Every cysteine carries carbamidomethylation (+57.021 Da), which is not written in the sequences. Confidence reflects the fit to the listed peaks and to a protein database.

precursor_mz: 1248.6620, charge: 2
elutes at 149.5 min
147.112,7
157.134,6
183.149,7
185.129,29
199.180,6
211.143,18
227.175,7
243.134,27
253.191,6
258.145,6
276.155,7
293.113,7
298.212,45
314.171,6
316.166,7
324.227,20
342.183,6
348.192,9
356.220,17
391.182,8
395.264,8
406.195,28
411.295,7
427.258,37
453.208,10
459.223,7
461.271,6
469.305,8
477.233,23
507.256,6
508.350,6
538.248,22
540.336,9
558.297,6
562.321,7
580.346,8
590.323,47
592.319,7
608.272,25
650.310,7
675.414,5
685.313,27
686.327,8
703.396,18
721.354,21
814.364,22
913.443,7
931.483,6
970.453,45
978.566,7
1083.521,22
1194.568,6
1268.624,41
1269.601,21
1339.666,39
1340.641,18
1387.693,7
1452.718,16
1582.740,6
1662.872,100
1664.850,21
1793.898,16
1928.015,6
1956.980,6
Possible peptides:
1. LAIIEYMPLLAGQLGVEFFDEK [99%]
Modified residues: none; Elemental formula: C118H182N24O33S; Monoisotopic mass: 2495.3022 Da; Backbone bonds with an ion: 19 of 21; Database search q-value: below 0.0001; Residues the ladder does not order: L1-A2, G12-Q13
Ions assigned: y15 at 1662.872, b3 at 298.212, y8 at 970.453, y11 at 1268.624, y12 at 1339.666, b2 at 185.129, int(IEY) at 406.195, y5 at 685.313, int(IE) at 243.134, y6 at 814.364, y9 at 1083.521, y4 at 538.248, int(PLL) at 324.227, b6 at 703.396, int(PL) at 211.143, int(IIE) at 356.220, y13 at 1452.718, y16 at 1793.898, b5 at 540.336, int(PLLAGQ) at 580.346, int(PLLA) at 395.264, y3 at 391.182, int(EY) at 293.113, int(II) at 227.175, y2 at 276.155, b4 at 411.295, y7 at 913.443, y1 at 147.112, int(PL-CO) at 183.149, y17 at 1956.980, y2-H2O at 258.145, y10-NH3 at 1194.568, a2 at 157.134, int(II-CO) at 199.180, int(MPL) at 342.183, b8 at 931.483

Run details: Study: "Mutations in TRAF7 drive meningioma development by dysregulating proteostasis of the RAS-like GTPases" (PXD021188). Sample from Homo sapiens. Proteins were digested with trypsin. Acquired on Q Exactive HF.